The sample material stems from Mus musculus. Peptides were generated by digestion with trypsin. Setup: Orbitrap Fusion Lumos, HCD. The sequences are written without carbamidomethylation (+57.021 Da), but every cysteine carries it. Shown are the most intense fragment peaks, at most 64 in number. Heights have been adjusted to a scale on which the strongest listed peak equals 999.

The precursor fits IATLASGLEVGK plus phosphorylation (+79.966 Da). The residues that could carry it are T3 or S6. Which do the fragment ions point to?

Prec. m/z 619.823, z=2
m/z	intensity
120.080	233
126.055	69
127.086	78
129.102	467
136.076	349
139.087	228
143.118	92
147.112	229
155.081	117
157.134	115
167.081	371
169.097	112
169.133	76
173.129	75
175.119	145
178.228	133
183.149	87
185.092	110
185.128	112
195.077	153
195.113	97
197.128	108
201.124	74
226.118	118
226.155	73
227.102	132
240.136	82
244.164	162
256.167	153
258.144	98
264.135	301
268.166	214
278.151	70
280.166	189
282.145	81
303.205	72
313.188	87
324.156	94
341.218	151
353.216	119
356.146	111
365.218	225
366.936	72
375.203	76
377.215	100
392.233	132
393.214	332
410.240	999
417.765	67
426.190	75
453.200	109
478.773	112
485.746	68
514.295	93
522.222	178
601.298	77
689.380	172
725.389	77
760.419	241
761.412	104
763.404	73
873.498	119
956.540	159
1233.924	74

The location is T3: IAT(ph)LASGLEVGK. The ions y7 at 689.380, y8 at 760.419 and y9 at 873.498 fit T3 and not S6.

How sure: 0.99
Fragment assignments: 129.102 (y1-H2O); 147.112 (y1); 157.134 (a2); 185.128 (b2); 268.166 (b3-H3PO4); 303.205 (y3); 478.773 (y10-H3PO4^2+); 514.295 (y11-H3PO4^2+); 689.380 (y7); 760.419 (y8); 873.498 (y9); 956.540 (y10-H3PO4)